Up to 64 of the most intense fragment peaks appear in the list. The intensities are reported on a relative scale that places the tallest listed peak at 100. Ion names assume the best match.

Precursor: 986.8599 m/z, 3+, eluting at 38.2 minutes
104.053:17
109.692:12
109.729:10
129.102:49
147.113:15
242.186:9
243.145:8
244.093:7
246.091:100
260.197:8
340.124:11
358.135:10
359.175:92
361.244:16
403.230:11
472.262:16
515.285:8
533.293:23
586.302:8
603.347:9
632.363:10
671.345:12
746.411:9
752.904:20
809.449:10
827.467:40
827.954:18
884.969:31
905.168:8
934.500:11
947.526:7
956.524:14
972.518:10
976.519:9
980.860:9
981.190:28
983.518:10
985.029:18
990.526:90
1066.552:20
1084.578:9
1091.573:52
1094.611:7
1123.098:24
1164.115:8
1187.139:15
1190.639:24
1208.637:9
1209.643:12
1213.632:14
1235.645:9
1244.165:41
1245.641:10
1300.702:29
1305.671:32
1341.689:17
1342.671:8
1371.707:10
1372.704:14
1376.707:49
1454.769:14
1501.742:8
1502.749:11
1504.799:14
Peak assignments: b2+ 246.091 | b3+ 359.175 | y9+ 990.526 | y10+ 1091.573 | y1-H2O+ 129.102 | y13+ 1376.707 | y22++ 1244.165 | y12+ 1305.671 | b15++ 884.969 | y23++ 1300.702 | prec-NH3+++ 981.190 | y11+ 1190.639 | y20++ 1123.098 | y5+ 533.293 | y19++ 1066.552 | y14++ 752.904 | b17++ 985.029 | Imm-M 104.053 | b11+ 1341.689 | b4+ 472.262 | y3+ 361.244 | y1+ 147.113 | y21++ 1187.139 | b10+ 1213.632 | b12+ 1454.769 | b8+ 956.524 | y14+ 1504.799 | b11++ 671.345 | b16++ 934.500 | y9-H2O+ 972.518 | y15++ 809.449 | y6+ 632.363 | y2-H2O+ 242.186 | b17-NH3++ 976.519 | y22-NH3++ 1235.645 | y7+ 746.411 | prec-H2O+++ 980.860 | b9+ 1084.578 | y5-H2O+ 515.285 | b5+ 586.302 | int NK 243.145 | b20++ 1164.115 | y2+ 260.197 | y24+++ 905.168
Proposed sequence: MNIINKIEQEQLKADVTPFNVGDTIK
Reliability: 0.99
Other candidates: nothing close
Share of listed intensity explained: 81%
Bonds covered: 22 of 25
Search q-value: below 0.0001
Protein's organism: Akkermansia muciniphila
Precursor neutral mass: 2957.558 Da

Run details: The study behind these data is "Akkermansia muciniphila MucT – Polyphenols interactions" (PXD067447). Sample from Akkermansia muciniphila ATCC BAA-835. Experimental condition: strain: MucT (ATCC BAA-835); material: cells; medium: basal medium; treatment: vehicle control; time: 12 h. Cleavage enzyme: trypsin. For these measurements the instrument was Orbitrap Exploris 480 and fragmentation was done by HCD.